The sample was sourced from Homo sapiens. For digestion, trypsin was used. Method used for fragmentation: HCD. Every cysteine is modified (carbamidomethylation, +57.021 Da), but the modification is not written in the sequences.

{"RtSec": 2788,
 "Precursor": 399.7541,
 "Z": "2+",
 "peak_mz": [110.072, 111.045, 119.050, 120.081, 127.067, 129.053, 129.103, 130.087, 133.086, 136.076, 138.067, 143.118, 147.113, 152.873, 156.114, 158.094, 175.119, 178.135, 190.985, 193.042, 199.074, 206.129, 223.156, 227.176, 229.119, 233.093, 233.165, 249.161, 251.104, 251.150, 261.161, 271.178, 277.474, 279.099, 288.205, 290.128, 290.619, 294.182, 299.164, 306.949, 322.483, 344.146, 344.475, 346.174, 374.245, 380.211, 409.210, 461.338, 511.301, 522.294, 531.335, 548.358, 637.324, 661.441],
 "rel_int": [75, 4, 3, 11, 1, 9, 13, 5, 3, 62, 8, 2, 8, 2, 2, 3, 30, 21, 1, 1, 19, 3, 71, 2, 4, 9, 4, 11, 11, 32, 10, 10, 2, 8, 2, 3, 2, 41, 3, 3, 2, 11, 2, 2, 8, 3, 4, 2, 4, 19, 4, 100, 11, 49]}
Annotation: y4 = 548.358, imm. H = 110.072, a2 = 223.156, y5 = 661.441, b2 = 251.150, y1 = 175.119, imm. F = 120.081, y2-NH3 = 271.178, int. IF = 261.161, int. IFL = 374.245, y4-NH3 = 531.335, int. IF-CO = 233.165, b4 = 511.301, y1-NH3 = 158.094, b3-H2O = 380.211, y2 = 288.205, int. LI = 227.176
Ranking: {"HIFLIR": "80%"}